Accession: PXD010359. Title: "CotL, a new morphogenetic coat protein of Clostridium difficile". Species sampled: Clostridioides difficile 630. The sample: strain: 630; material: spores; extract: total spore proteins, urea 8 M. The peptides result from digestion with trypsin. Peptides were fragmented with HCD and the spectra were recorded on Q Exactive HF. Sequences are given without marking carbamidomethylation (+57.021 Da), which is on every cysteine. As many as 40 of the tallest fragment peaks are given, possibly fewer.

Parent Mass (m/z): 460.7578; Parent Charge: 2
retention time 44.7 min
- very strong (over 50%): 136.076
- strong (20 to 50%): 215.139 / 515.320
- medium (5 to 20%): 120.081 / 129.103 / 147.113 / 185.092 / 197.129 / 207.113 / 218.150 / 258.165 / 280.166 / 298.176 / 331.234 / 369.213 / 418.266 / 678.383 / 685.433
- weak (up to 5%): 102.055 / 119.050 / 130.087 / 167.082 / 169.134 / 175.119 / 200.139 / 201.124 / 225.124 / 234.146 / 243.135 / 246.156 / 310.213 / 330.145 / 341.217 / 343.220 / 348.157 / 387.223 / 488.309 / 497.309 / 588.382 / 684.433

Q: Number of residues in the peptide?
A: 8 residues.

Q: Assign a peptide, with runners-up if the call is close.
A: ELYPSIAK (prob. 99%)

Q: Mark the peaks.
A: a1 102.055, y1-H2O 129.103, y1-NH3 130.087, Imm-Y 136.076, y1 147.113, int. PS-H2O 167.082, int. PS 185.092, y2-H2O 200.139, y2-NH3 201.124, a2 215.139, y2 218.150, b2-H2O 225.124, b2 243.135, y5²⁺ 258.165, int. PSI-H2O 280.166, int. PSI 298.176, int. YPS-H2O 330.145, y3 331.234, int. YPS 348.157, int. PSIA 369.213, y4 418.266, y5-H2O 497.309, y5 515.320, y6 678.383